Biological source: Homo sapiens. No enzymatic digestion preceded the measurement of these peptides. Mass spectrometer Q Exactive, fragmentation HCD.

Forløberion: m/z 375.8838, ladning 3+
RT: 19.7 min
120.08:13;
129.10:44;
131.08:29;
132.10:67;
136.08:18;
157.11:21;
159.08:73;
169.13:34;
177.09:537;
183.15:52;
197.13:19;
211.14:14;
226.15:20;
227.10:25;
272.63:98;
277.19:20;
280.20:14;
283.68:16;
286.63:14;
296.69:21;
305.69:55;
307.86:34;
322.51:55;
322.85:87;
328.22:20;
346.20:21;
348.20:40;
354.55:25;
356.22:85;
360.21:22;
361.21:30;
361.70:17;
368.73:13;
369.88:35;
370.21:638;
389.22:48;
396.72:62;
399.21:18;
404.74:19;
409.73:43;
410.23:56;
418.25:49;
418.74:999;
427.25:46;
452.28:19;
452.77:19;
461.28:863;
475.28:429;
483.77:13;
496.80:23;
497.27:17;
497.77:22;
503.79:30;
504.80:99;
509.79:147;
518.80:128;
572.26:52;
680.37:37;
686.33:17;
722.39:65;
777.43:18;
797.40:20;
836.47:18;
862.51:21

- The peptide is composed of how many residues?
  A total of 10 residues.

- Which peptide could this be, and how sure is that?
  RPRVTEPISA (99%)

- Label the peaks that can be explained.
  177.09 → y2
305.69 → b5^2
370.21 → b6^2
836.47 → b7
418.74 → b7^2
475.28 → b8^2
518.80 → b9^2
159.08 → y2-18
296.69 → b5-18^2
722.39 → b6-17
361.21 → b6-18^2
361.70 → b6-17^2
409.73 → b7-18^2
410.23 → b7-17^2
509.79 → b9-18^2
369.88 → precursor-18^3
183.15 → internal PI-28
211.14 → internal PI
227.10 → internal EP
680.37 → internal PRVTEP

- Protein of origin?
  Apolipoprotein L1 (APOL1, O14791), residues 303 to 312.

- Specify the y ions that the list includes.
  y2.

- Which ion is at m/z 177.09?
  mz=177.09; ion=y2; description=the last 2 residues (SA), charge 1+